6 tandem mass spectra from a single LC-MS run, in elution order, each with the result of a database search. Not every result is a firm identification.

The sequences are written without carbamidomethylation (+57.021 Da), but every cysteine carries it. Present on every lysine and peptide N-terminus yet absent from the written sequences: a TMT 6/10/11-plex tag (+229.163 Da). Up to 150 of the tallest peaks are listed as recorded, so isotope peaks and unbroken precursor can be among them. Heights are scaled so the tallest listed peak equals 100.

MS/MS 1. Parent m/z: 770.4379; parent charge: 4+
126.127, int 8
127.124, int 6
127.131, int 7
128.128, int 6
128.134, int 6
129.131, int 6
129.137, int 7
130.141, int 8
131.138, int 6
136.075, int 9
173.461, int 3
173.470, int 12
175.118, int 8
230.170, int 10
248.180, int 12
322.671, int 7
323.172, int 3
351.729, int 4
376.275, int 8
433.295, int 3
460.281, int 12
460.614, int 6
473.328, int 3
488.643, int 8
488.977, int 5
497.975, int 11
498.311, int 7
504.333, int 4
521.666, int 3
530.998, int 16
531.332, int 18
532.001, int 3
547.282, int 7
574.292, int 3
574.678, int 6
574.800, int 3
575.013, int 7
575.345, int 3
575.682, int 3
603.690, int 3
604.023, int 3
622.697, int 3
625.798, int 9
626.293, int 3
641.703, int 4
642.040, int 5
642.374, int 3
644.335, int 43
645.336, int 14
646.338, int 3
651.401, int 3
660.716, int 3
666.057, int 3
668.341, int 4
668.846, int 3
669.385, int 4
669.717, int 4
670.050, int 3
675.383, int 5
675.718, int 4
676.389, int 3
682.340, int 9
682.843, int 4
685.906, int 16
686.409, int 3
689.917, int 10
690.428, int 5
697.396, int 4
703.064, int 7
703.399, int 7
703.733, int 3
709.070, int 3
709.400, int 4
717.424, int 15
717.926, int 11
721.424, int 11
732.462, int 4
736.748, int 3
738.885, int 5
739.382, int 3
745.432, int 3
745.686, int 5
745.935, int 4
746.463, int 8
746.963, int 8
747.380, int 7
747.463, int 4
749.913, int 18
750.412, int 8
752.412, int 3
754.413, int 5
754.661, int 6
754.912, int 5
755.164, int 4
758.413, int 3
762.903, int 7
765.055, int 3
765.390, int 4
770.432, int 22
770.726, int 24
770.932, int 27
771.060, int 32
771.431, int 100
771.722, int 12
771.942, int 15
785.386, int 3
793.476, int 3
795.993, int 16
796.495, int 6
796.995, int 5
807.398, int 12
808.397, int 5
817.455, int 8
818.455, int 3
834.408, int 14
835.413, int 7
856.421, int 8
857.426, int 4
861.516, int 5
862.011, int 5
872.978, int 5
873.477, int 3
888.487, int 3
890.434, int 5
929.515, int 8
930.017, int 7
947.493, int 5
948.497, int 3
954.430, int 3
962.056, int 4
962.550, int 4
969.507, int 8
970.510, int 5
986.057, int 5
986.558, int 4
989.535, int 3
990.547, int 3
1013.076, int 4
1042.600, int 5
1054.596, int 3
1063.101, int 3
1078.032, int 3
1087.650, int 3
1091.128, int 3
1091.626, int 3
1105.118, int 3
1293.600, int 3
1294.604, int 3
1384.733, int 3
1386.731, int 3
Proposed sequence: not identified

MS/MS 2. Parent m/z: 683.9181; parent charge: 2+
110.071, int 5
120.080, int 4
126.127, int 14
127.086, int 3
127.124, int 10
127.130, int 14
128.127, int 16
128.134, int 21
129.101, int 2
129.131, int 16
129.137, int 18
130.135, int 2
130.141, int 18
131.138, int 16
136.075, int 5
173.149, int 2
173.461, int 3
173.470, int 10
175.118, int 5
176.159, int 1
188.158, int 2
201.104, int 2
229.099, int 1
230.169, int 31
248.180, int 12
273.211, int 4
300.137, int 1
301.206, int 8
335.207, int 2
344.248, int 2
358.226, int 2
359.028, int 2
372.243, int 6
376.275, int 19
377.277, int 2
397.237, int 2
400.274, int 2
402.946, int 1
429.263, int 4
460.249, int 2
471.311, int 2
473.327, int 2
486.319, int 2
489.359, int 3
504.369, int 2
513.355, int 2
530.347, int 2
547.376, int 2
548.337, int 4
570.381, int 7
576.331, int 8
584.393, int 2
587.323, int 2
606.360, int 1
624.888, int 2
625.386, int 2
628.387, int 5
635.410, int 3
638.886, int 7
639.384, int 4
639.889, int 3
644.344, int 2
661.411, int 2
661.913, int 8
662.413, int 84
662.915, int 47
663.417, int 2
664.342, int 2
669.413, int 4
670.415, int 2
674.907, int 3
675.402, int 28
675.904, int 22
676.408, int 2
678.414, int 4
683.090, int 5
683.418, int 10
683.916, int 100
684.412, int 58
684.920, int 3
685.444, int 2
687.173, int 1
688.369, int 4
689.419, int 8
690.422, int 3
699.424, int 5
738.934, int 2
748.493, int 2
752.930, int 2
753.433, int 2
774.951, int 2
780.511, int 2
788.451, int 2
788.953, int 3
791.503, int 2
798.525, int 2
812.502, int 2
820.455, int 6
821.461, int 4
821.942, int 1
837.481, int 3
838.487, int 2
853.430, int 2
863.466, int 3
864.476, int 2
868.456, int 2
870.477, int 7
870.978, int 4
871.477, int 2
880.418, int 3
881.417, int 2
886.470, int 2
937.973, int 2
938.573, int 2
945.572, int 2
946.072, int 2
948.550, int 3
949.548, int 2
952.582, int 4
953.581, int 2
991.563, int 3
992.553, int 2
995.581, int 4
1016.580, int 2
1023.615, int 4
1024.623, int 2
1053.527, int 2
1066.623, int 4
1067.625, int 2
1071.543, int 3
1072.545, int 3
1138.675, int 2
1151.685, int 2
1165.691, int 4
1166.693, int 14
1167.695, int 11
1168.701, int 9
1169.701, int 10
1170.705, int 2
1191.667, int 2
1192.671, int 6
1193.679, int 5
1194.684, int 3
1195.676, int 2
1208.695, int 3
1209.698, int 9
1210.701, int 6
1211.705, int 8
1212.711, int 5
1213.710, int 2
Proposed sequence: no peptide assigned

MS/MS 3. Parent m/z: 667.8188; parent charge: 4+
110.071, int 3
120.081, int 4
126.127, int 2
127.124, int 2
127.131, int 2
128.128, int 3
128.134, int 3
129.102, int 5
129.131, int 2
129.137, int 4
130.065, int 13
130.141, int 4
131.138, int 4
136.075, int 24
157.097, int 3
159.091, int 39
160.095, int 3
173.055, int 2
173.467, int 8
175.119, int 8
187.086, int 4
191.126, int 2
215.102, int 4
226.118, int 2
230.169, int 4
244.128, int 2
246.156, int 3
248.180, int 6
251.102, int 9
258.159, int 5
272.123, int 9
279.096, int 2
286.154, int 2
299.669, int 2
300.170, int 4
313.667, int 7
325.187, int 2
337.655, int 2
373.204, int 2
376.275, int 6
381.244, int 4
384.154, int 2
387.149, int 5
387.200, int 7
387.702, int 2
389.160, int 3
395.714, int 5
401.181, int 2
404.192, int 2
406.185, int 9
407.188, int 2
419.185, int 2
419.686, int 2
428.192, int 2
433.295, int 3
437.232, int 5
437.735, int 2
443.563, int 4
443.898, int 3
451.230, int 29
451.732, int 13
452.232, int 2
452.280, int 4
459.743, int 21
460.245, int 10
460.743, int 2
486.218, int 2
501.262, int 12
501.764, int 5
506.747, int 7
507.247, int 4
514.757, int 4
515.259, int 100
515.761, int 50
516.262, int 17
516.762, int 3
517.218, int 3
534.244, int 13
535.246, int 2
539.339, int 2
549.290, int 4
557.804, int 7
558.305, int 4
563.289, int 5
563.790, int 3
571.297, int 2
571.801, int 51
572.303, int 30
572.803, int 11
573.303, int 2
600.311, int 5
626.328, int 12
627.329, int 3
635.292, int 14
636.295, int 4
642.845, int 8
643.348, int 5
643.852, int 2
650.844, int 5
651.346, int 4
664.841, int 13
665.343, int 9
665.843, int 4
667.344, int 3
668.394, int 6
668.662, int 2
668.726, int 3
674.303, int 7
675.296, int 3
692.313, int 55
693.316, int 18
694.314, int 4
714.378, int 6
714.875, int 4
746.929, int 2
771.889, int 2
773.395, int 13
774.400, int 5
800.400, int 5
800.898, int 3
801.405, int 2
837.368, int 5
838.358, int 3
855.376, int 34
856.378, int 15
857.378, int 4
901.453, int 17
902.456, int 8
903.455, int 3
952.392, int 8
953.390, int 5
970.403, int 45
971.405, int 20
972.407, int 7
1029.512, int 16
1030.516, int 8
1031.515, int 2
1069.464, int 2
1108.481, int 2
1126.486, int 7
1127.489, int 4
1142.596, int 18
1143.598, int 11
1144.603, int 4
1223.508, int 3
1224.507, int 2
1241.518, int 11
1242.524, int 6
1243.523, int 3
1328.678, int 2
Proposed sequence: no confident match

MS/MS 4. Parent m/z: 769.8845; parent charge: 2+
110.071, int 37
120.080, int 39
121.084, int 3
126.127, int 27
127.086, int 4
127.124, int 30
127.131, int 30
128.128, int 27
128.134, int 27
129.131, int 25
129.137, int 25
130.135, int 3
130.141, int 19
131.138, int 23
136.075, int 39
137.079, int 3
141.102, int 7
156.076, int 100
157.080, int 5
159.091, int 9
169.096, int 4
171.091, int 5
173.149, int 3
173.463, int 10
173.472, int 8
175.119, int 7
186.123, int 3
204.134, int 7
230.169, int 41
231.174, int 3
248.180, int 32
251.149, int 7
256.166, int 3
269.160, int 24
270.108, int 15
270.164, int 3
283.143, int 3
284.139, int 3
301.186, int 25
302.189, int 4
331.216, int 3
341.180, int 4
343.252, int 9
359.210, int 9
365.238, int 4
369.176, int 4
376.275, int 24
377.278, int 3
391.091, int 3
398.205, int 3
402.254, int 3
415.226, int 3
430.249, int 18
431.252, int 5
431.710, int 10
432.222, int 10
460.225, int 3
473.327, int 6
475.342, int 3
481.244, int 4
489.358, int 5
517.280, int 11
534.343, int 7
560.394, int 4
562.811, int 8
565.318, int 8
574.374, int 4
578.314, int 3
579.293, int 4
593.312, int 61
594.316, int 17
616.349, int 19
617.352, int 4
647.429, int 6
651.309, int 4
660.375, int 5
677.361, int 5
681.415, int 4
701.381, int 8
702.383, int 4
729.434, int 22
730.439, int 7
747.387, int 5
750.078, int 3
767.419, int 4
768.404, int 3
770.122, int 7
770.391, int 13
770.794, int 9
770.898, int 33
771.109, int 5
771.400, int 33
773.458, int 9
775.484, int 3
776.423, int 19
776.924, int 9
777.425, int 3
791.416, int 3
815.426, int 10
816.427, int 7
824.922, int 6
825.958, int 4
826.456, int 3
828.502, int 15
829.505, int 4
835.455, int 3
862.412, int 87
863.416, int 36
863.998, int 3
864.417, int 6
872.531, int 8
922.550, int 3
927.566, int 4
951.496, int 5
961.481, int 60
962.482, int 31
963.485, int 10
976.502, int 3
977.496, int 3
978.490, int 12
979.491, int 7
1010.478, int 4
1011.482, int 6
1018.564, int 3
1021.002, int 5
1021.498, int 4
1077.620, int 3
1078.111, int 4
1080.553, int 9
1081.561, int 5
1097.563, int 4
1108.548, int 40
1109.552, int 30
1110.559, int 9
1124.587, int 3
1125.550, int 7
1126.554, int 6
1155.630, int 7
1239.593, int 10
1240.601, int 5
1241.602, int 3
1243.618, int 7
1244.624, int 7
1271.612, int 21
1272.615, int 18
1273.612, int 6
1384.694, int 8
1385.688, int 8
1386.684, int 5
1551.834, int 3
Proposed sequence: unidentified

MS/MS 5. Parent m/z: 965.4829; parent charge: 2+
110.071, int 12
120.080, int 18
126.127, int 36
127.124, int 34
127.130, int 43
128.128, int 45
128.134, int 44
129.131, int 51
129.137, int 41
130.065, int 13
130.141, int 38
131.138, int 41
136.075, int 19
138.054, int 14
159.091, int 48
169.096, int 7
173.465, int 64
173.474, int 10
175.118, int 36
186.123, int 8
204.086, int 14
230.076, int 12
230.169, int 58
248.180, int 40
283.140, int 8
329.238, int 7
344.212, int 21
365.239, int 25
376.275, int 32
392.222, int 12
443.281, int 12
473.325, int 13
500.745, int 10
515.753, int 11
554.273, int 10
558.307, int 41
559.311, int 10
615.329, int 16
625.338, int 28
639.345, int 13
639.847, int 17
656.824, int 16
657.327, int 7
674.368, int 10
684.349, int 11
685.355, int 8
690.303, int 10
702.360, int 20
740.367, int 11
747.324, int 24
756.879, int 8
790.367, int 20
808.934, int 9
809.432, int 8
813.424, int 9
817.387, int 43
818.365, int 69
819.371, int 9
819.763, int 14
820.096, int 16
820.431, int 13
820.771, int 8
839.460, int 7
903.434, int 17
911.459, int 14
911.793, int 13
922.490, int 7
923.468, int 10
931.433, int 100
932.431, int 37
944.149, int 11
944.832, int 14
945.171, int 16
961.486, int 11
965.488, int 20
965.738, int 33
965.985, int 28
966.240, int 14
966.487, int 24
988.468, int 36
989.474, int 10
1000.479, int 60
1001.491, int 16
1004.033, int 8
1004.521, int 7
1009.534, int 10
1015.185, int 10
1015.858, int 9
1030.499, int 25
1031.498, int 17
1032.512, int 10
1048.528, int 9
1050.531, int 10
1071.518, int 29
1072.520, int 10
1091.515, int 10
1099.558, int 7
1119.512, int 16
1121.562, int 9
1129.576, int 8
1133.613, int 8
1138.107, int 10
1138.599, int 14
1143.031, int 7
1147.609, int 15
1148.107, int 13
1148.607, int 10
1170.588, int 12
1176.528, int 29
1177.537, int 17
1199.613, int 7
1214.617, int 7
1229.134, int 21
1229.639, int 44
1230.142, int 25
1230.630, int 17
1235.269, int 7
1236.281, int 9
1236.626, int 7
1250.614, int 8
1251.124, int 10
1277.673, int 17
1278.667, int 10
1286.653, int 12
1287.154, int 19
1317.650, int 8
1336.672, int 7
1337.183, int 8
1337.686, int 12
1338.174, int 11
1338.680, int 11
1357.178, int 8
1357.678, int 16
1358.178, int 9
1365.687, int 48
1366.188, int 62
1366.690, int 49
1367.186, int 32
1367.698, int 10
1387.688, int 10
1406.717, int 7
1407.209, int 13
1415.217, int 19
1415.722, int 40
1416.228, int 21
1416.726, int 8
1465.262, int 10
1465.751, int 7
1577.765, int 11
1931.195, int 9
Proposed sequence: unidentified

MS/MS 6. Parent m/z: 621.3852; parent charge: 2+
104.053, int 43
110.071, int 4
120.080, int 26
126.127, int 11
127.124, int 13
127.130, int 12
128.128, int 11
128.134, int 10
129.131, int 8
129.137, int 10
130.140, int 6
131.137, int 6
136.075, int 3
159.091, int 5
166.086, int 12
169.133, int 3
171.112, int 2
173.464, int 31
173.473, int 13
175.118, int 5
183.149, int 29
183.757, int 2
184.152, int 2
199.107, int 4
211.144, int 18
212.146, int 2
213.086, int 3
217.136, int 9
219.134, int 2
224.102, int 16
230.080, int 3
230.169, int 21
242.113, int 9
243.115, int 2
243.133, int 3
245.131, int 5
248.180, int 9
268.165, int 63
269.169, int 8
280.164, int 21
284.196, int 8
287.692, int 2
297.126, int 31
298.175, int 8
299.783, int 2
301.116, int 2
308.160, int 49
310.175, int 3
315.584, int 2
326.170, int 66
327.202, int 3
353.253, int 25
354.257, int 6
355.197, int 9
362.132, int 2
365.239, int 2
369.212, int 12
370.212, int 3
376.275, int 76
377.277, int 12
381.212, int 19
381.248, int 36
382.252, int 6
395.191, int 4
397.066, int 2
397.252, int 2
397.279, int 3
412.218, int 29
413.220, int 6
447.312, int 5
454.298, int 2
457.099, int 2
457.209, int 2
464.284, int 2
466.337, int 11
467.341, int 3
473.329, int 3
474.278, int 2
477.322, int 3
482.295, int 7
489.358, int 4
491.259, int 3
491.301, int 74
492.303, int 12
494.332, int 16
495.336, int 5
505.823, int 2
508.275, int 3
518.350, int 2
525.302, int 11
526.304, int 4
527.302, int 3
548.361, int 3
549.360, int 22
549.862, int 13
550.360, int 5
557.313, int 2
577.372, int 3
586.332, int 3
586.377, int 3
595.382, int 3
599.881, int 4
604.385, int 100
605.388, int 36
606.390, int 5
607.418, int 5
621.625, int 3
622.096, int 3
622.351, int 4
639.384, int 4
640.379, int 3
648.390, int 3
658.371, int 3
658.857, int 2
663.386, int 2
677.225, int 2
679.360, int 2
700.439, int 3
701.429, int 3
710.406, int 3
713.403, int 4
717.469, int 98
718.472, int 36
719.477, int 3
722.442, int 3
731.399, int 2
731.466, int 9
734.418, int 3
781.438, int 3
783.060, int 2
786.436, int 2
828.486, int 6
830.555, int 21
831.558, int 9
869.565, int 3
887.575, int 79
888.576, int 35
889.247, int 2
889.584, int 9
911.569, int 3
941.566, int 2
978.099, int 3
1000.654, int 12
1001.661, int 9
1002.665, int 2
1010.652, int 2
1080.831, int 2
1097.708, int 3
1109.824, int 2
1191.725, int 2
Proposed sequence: no reliable match

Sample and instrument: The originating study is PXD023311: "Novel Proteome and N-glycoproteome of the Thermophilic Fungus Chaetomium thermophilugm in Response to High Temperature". Organism(s): Thermochaetoides thermophila. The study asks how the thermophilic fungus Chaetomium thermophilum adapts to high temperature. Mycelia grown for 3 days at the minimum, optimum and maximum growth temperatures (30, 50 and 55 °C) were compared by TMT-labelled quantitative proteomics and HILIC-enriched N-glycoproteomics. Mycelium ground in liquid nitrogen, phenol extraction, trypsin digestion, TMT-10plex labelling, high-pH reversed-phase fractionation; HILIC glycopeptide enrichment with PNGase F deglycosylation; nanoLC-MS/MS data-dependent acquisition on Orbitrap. Sample conditions: strain: CGMCC 3.17990; material: mycelium; medium: CCM medium; time: 3 days growth; temperature: 30, 50 and 55 °C mixed in one TMT set; fraction: 10. The protease used was trypsin. Run on Q Exactive Plus, fragmented with HCD.